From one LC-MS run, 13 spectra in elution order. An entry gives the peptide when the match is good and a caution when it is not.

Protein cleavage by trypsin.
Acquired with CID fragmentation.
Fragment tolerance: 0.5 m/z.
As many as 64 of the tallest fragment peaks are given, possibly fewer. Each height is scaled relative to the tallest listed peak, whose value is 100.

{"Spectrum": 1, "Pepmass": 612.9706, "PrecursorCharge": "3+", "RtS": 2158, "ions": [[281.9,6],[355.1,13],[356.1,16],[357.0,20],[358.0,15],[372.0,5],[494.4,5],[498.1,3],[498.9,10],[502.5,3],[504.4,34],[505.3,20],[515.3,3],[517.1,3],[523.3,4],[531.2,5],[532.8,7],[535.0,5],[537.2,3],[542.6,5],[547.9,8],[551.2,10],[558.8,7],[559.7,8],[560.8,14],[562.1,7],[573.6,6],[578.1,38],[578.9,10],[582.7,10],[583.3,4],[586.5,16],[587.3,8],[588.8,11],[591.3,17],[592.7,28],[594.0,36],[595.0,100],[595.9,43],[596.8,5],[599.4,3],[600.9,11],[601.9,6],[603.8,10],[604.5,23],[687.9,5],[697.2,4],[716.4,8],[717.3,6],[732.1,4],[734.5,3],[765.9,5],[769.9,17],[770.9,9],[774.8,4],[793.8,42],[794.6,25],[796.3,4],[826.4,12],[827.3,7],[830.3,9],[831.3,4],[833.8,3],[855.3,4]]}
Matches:
1) [Carbamidomethyl]-KLADDDDYKDVQNLK (weak, 55%)
2) K[Carbamidomethyl]LADDDDYKDVQNLK (very weak, 10%)
3) other (very weak, 35%)
Matched peaks (first sequence):
504.4: y8(2+)
769.9: y13(2+)
826.4: y14(2+)
830.3: b7
716.4: y6
831.3: b7+i
734.5: y12(2+)

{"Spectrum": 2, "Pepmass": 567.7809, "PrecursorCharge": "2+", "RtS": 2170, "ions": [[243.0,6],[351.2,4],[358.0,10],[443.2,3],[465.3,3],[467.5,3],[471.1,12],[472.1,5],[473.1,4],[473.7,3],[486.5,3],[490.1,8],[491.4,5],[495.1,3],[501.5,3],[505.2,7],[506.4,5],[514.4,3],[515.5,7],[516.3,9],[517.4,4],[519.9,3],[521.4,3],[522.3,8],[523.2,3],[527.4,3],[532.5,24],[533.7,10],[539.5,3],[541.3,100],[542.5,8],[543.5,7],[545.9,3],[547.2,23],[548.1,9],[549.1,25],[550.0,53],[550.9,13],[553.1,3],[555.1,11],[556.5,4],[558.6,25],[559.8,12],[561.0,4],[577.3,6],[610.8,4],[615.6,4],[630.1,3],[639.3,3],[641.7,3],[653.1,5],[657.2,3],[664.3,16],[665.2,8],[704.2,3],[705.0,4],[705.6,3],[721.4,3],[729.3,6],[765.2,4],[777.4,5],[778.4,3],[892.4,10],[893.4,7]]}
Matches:
1) [Carbamidomethyl]-GQDLSSPAFR (moderate, 70%)
2) other (very weak, 30%)
Matched peaks:
558.6: parent-H2O(2+)
664.3: y6
471.1: b4
892.4: y8
358.0: b3
490.1: y4
665.2: y6+i
893.4: y8+i
243.0: b2
577.3: y5
777.4: y7
443.2: a4
778.4: y7+i

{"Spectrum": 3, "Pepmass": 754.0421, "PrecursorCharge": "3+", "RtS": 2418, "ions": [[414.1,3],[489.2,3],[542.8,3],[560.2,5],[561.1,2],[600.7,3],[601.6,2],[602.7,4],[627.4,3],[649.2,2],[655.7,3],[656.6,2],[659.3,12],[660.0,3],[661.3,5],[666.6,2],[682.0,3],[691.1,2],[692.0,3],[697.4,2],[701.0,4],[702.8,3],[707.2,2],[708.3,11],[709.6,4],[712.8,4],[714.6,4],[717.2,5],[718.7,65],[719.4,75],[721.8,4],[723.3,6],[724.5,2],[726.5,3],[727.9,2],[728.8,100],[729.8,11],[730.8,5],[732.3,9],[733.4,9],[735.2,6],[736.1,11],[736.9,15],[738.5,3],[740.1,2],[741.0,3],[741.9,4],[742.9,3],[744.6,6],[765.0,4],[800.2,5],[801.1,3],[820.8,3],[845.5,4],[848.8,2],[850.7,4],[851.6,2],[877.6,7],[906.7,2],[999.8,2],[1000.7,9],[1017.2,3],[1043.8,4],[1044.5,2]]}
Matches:
1) [Carbamidomethyl]-AVAAGNSC[Carbamidomethyl]RQEDVIATANLSR (moderate, 70%)
2) other (very weak, 30%)
Matched peaks:
736.9: y13(2+)
659.3: y12(2+) or b12(2+)
708.3: b13(2+)
732.3: y7
661.3: y6
560.2: y5
845.5: y8
489.2: y4

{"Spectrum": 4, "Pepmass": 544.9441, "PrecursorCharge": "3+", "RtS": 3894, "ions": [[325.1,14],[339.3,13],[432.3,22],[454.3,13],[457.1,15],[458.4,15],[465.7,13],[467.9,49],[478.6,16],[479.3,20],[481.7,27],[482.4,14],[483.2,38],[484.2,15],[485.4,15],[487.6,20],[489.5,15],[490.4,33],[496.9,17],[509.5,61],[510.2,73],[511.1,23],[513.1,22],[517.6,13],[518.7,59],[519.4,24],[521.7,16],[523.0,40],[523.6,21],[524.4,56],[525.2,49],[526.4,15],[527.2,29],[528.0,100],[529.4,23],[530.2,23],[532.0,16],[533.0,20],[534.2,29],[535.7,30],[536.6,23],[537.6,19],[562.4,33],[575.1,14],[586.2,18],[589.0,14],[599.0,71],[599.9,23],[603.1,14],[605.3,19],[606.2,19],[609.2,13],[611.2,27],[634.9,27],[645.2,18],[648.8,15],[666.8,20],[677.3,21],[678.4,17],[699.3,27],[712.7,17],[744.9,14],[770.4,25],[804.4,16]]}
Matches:
1) [Carbamidomethyl]-SPQHGLWALEFYK (very weak, 35%)
2) SPQH[Carbamidomethyl]GLWALEFYK (very weak, 10%)
3) other (weak, 55%)
Matched peaks (first sequence):
524.4: b9(2+)
467.9: b8(2+)
699.3: y5
770.4: y6
432.3: b7(2+)
677.3: b6
586.2: y4
589.0: b10(2+)
744.9: y12(2+)
339.3: b6(2+)

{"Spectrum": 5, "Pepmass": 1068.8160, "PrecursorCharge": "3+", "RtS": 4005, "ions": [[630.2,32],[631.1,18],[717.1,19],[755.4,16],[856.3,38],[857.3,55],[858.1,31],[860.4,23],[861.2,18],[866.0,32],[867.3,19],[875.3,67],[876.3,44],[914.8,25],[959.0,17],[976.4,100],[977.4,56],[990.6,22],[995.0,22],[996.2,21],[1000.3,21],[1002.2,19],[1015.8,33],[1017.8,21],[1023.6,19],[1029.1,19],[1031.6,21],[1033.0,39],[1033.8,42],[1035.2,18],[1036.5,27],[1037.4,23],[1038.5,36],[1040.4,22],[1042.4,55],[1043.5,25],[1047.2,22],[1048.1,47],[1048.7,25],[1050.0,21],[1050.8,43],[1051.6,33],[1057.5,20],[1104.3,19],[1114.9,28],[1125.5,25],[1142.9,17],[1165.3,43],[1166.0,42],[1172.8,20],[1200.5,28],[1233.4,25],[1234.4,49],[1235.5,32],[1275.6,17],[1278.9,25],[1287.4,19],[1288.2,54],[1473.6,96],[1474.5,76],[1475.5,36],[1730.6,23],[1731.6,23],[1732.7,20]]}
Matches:
1) SSVDIQSPEGGDN[Deamidated]SVPLSSIEQTPNEESSNV as its M+1 isotope (strong, 85%)
2) other (very weak, 15%)
Matched peaks:
976.4: y9
1473.6: b15
1474.5: b15+i
875.3: y8
977.4: y9+i
876.3: y8+i
1165.3: b23(2+)
1050.8: b21(2+)
630.2: b6
1114.9: b22(2+)
1233.4: y11
1730.6: y16
1731.6: y16+i
1040.4: b11-NH3
1000.3: b10
1057.5: b11
717.1: b7
1104.3: y10
1287.4: b13

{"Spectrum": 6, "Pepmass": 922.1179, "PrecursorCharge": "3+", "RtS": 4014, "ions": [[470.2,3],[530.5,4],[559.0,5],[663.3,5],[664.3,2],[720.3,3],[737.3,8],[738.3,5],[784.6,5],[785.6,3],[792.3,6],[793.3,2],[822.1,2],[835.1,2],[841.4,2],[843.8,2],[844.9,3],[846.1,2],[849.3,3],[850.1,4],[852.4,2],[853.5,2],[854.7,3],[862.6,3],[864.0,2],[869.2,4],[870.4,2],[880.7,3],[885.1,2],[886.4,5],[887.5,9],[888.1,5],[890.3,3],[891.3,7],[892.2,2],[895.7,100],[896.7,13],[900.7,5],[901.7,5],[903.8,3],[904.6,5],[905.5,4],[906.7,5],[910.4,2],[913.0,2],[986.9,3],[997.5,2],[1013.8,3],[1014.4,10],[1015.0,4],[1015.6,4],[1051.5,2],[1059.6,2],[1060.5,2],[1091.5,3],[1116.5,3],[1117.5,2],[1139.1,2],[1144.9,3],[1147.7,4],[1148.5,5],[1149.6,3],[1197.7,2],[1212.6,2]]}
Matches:
1) LQVEPAVDTSGVQ[Deamidated]C[Carbamidomethyl]YGPGIEGQGVFR (weak, 45%)
2) LQVEPAVDTSGVQC[Carbamidomethyl]YGPGIEGQGVFR as its M+1 isotope (very weak, 25%)
3) LQ[Deamidated]VEPAVDTSGVQC[Carbamidomethyl]YGPGIEGQGVFR (very weak, 5%)
4) other (very weak, 25%)
Matched peaks (first sequence):
1014.4: y19(2+)
887.5: y8-H2O
737.3: b7
792.3: y7
738.3: b7+i
470.2: b4
1116.5: y11
1059.6: y10
793.3: y7+i
852.4: b8

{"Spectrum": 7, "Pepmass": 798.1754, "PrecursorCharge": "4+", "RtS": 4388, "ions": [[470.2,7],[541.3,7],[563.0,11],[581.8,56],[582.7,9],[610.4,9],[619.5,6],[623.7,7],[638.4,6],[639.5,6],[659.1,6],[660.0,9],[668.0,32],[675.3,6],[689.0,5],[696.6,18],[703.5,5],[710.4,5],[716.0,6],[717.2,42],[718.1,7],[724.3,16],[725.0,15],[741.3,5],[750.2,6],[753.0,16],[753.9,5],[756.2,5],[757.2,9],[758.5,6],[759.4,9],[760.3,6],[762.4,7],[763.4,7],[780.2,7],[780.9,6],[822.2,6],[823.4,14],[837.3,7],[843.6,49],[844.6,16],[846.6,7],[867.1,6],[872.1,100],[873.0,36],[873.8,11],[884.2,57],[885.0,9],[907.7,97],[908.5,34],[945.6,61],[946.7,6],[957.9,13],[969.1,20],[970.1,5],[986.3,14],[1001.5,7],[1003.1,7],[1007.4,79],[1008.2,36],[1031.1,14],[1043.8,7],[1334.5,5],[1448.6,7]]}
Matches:
1) VADALANAAGHLDDLPGALSALSDLHAH[Carbamidomethyl]KLR (very weak, 30%)
2) VADALANAAGHLDDLPGALSALSDLH[Carbamidomethyl]AHKLR (very weak, 25%)
3) VADALANAAGHLDDLPGALSALSD[Carbamidomethyl]LHAHKLR (very weak, 10%)
4) VADALANAAGHLDDLPGALSALSDLHAHK[Carbamidomethyl]LR (very weak, 5%)
5) other (very weak, 30%)
Matched peaks (first sequence):
872.1: y16(2+)
907.7: y26(3+)
1007.4: y29(3+)
945.6: y27(3+)
884.2: y25(3+)
581.8: y16(3+)
668.0: b14(2+)
969.1: y28(3+)
724.3: b15(2+)
823.4: y15(2+)
986.3: y18(2+)
1031.1: y30(3+)
610.4: y4
759.4: y13(2+)
541.3: b6
470.2: b5
1043.8: y19(2+)
638.4: b7-NH3
1334.5: b14

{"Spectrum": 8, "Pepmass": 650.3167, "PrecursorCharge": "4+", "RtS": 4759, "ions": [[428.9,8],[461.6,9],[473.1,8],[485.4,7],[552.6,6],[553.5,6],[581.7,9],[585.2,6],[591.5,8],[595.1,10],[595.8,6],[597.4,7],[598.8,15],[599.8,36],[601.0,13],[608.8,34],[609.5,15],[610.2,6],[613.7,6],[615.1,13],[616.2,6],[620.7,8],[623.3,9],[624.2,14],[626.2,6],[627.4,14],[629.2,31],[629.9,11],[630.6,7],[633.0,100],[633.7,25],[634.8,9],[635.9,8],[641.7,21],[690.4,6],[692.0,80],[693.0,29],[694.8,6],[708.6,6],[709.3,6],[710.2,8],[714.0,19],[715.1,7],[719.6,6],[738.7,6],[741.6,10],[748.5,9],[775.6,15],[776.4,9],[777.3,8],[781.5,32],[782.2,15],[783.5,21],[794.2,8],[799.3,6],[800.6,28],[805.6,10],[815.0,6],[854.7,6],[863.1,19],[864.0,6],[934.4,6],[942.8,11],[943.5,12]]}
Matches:
1) [Carbamidomethyl]-GRWGTVC[Carbamidomethyl]DNLWNLLDAHVVC[Carbamidomethyl]R (weak, 55%)
2) other (weak, 45%)
Matched peaks:
692.0: y11(2+)
599.8: b10-H2O(2+)
608.8: b10(2+)
629.2: y15(3+)
863.1: y14(2+) or b14-H2O(2+)
598.8: y10(2+)
615.1: b5
942.8: y15(2+)
805.6: y13(2+)
748.5: y12(2+)
616.2: b5+i

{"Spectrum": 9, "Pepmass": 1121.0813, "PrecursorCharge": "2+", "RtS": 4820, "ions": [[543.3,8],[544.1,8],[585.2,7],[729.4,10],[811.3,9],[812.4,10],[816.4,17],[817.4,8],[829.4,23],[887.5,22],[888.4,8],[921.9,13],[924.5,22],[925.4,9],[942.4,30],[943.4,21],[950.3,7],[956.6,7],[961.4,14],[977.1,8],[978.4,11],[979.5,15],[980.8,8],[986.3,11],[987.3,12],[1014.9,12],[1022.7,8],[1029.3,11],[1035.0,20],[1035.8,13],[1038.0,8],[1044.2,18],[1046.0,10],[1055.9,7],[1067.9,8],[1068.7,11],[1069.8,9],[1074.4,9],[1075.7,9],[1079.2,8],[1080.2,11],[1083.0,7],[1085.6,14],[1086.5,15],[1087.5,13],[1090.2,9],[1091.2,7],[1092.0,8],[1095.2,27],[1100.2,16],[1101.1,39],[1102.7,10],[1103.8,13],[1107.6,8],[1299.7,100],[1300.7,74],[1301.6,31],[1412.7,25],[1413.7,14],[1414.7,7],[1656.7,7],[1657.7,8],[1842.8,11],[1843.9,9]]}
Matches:
1) TALIN[Deamidated]ADELPTDVASGEALLAR (strong, 95%)
Matched peaks:
1299.7: y13
1300.7: y13+i
942.4: b9
1412.7: y14
829.4: b8
924.5: b9-H2O
887.5: y9
943.4: b9+i
1035.0: y20(2+)
816.4: y8
1413.7: y14+i
921.9: y18(2+)
1842.8: y18
978.4: y19(2+)
812.4: b8-NH3
729.4: y7
811.3: b8-H2O
1843.9: y18+i
1657.7: y16+i
888.4: y9+i
543.3: y5
817.4: y8+i
1656.7: y16
585.2: b6

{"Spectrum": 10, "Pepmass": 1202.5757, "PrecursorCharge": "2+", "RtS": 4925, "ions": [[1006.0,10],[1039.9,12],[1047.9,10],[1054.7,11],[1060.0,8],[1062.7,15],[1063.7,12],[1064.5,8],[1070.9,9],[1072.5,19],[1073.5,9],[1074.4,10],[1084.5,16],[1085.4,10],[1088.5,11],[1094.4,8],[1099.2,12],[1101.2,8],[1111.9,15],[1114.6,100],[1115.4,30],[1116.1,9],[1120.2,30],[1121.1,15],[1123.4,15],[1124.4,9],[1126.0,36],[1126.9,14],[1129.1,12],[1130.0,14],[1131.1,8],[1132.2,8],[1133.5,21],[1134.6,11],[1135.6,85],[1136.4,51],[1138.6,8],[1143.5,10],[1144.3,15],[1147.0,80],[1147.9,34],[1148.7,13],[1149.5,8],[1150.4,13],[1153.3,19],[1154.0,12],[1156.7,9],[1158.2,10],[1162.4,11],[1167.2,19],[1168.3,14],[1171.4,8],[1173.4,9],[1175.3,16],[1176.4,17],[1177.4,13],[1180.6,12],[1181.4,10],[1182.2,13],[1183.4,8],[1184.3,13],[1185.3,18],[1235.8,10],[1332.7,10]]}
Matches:
1) [Carbamidomethyl]-ARGEELDEDLFLQLTGGHEAF (very weak, 25%)
2) other (moderate, 75%)
Matched peaks:
1120.2: b20(2+)
1072.5: y10 or b9
1332.7: y12 or b11
1138.6: y20(2+)

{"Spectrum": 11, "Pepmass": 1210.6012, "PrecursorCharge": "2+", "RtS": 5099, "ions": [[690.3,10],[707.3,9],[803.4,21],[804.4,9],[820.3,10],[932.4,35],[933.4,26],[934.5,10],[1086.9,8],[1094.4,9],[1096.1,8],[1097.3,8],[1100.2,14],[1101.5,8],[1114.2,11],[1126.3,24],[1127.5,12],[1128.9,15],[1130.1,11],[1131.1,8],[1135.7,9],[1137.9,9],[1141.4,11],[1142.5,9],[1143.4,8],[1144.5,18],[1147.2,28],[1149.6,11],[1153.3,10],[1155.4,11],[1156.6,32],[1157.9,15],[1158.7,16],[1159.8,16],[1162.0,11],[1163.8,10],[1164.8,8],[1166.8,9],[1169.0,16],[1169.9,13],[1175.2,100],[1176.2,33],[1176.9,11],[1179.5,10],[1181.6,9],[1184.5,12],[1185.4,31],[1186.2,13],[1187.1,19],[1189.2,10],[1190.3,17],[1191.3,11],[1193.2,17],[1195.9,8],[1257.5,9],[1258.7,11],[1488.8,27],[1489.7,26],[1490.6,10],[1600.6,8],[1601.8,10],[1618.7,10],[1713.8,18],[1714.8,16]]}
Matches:
1) [Carbamidomethyl]-FRTIDIEPDIETLLSQQSGNS (moderate, 65%)
2) other (very weak, 35%)
Matched peaks:
932.4: b7
1488.8: y14
933.4: y9
1489.7: y14+i
803.4: b6
1144.5: b9
1713.8: y16-NH3 or b14
690.3: b5
934.5: y9+i
820.3: y8
804.4: b6+i
1257.5: b10
707.3: y7

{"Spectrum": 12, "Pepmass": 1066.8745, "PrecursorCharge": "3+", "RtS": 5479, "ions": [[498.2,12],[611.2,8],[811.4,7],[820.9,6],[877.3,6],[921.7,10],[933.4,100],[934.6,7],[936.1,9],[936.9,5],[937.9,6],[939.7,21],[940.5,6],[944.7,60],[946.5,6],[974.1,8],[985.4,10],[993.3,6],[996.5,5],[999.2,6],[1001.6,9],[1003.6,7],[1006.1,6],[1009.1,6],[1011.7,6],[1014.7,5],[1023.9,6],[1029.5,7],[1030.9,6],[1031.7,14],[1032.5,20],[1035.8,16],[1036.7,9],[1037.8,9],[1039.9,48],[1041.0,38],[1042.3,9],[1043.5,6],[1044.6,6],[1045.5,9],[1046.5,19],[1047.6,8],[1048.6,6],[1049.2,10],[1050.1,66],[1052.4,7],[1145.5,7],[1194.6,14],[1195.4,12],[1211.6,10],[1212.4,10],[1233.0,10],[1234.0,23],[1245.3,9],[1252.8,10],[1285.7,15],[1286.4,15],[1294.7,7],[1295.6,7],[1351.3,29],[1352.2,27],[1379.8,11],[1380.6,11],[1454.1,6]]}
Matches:
1) [Carbamidomethyl]-RTGPAATTLSDTAAAESLVDSSEVTVIGFFK (very weak, 30%)
2) other (moderate, 70%)
Matched peaks:
1039.9: y9
1041.0: y9+i
1351.3: b27(2+)
1285.7: b26-H2O(2+) or y25-H2O(2+)
1194.6: b24(2+)
498.2: y4
1379.8: b28(2+)
1211.6: b12-H2O
1245.3: b25(2+)
936.1: b19(2+)
611.2: y5 or b6
811.4: y7
820.9: b17-H2O(2+)
996.5: b10-NH3

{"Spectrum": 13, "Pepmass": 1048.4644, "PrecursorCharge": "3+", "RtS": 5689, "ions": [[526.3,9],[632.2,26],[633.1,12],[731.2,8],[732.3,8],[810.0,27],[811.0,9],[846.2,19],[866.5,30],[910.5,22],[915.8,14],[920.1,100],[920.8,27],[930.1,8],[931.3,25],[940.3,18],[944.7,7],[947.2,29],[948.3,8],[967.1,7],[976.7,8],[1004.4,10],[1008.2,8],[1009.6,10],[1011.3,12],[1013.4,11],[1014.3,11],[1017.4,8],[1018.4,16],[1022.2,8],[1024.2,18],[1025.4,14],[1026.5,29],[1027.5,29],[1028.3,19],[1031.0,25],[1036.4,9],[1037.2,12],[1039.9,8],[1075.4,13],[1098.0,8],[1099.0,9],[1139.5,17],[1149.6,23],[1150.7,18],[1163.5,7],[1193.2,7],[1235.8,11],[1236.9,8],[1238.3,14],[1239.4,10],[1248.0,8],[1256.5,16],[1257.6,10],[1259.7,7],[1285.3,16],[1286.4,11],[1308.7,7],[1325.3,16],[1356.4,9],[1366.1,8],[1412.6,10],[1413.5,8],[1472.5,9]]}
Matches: unassigned